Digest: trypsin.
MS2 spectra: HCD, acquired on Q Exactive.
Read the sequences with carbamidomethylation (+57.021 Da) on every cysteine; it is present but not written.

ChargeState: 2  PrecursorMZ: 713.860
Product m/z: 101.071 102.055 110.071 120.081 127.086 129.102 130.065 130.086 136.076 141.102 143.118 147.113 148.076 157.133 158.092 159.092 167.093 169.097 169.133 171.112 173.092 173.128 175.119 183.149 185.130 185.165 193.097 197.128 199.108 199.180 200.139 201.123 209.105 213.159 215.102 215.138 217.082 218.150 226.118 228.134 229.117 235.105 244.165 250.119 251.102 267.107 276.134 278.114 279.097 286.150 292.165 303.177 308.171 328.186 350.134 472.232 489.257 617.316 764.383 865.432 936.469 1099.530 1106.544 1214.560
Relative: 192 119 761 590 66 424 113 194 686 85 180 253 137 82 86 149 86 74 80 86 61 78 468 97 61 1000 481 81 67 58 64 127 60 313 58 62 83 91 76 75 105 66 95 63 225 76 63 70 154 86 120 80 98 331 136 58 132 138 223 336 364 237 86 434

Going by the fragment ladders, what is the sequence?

Converting the precursor at m/z 713.860 (2+) to neutral mass gives 1425.705 Da.

y series, read from the C-terminus, beginning at water plus a proton (19.018):
y1 175.119: +156.101 = R
y2 303.177: +128.058 = Q
y3 489.257: +186.080 = W
y4 617.316: +128.059 = Q
y5 764.383: +147.067 = F
y6 865.432: +101.049 = T
y7 936.469: +71.037 = A
y8 1099.530: +163.061 = Y
y9 1214.560: +115.030 = D
From: last y ion; to: whole peptide (MH+); difference: 212.15 = a gap, perhaps L/I + V

Reading the b ions from the N-terminus, with a proton (1.007) as the start:
b2 213.159: +212.152 = a gap, perhaps L/I + V
b3 328.186: +115.027 = D

Result: [gap 212.152]DYATFQWQR, incomplete where a mass is shown.

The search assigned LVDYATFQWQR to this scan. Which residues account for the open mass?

212.152 = LV (calculated 212.152)
Calculated mass 1425.704 Da; observed 1425.705 Da.

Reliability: 99%
Peak labels:
185.165,a2
136.076,Imm-Y
120.081,Imm-F
175.119,y1
1214.560,y9
936.469,y7
865.432,y6
328.186,b3
213.159,b2
1099.530,y8
251.102,int(DY-28)
764.383,y5
101.071,Imm-Q
279.097,int(DY)
159.092,Imm-W
617.316,y4
350.134,int(DYA)
489.257,y3
158.092,y1-17
286.150,y2-17
303.177,y2
276.134,int(FQ)
173.092,int(AT)
472.232,y3-17
215.102,int(VD)